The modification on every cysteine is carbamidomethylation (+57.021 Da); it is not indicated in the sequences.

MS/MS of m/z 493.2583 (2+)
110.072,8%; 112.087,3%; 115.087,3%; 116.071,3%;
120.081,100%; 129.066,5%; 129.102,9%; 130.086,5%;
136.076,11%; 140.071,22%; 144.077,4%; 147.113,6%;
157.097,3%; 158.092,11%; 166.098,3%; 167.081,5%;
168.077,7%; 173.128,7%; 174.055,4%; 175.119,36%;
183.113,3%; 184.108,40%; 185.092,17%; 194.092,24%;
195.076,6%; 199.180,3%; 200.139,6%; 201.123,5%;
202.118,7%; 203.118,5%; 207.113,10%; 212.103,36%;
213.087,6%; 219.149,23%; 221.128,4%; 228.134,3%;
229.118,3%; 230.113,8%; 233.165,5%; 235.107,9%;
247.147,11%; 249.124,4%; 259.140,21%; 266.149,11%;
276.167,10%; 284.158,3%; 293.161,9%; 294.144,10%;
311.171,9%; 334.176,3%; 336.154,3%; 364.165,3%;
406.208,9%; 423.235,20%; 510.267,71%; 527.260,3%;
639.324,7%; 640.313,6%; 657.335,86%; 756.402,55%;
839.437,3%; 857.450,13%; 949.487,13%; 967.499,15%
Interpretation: QTVFSFTR
Est. probability: 99%
PTMs: none | Elemental formula: C45H68N12O13 | Calculated monoisotopic mass: 984.5029 Da | Mass error: -0.8 ppm | Bonds covered: 7 of 7 | Measured neutral mass: 984.502 Da | Order not fixed by the main ion series: none
Marked peaks:
  175.119 y1
  276.167 y2
  423.235 y3
  510.267 y4
  657.335 y5
  756.402 y6
  857.450 y7
  230.113 b2
  158.092 y1-NH3
  259.140 y2-NH3
  406.208 y3-NH3
  639.324 y5-H2O
  640.313 y5-NH3
  839.437 y7-H2O
  212.103 b2-H2O
  213.087 b2-NH3
  311.171 b3-H2O
  202.118 a2
  173.128 internal TV-CO
  183.113 internal TV-H2O
  201.123 internal TV
  207.113 internal FS-CO
  221.128 internal FT-CO
  235.107 internal FS
  249.124 internal FT
  334.176 internal VFS
  336.154 internal SFT
  112.087 imm R-NH3
  120.081 imm F

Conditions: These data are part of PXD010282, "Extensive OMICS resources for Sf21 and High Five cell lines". The study's record names Spodoptera frugiperda and Trichoplusia ni. Proteolysis was carried out with trypsin. Peaks come from MaxQuant's processed lists, in which most multiply charged fragments are given as 1+.